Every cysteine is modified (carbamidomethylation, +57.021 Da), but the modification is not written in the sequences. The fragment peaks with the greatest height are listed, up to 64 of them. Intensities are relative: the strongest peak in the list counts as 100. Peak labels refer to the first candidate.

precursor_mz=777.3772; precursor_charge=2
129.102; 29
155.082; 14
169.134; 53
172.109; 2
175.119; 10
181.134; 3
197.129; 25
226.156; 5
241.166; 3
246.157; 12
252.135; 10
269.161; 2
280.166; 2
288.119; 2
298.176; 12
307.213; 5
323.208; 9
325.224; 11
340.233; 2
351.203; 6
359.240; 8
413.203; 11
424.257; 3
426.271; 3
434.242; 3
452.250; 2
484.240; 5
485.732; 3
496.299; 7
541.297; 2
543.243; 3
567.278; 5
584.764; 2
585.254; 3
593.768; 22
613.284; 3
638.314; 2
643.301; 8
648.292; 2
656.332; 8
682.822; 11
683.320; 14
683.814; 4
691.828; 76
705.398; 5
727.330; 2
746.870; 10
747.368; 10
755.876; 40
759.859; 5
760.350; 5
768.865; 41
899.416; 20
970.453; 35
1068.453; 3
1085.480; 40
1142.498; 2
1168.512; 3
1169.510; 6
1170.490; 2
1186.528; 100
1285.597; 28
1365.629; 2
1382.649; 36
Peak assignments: 175.119 [y1 +R]; 246.157 [y2 +A]; 359.240 [y3 +L]; 496.299 [y4 +H]; 656.332 [y5 +C]; 899.416 [y7 +EN]; 970.453 [y8 +A]; 485.732 [y8^2]; 1085.480 [y9 +D]; 543.243 [y9^2]; 1186.528 [y10 +T]; 593.768 [y10^2]; 1285.597 [y11 +V]; 643.301 [y11^2]; 1382.649 [y12 +P]; 691.828 [y12^2]; 172.109 [b1 +(carb)-K]; 269.161 [b2 +P]; 1068.453 [y9-NH3]; 1168.512 [y10-H2O]; 1169.510 [y10-NH3]; 584.764 [y10-H2O^2]; 585.254 [y10-NH3^2]; 1365.629 [y12-NH3]; 682.822 [y12-H2O^2]; 683.320 [y12-NH3^2]; 252.135 [b2-NH3]; 351.203 [b3-NH3]; 452.250 [b4-NH3]; 567.278 [b5-NH3]; 638.314 [b6-NH3]; 241.166 [a2]; 340.233 [a3]; 768.865 [p-NH3^2]; 169.134 [int(PV-CO)]; 197.129 [int(PV)]; 280.166 [int(PVT-H2O)]; 288.119 [int(TDA)]; 298.176 [int(PVT)]; 413.203 [int(PVTD)]; 484.240 [int(PVTDA)]; 613.284 [int(PVTDAE)]
Match: (carb)-KPVTDAENCHLAR (very likely)
Modified residues: carbamylation on the N-terminus | Mass error: -1.1 ppm | Backbone bonds with an ion: 11 of 12 | Protein match: Serotransferrin (TF, Q29443) | Taxon: Bos taurus | Precursor neutral mass: 1552.740 Da | Order taken from the database: E7-N8

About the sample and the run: The sample comes from Rattus norvegicus. For digestion, trypsin was used. Measured on LTQ Orbitrap Elite.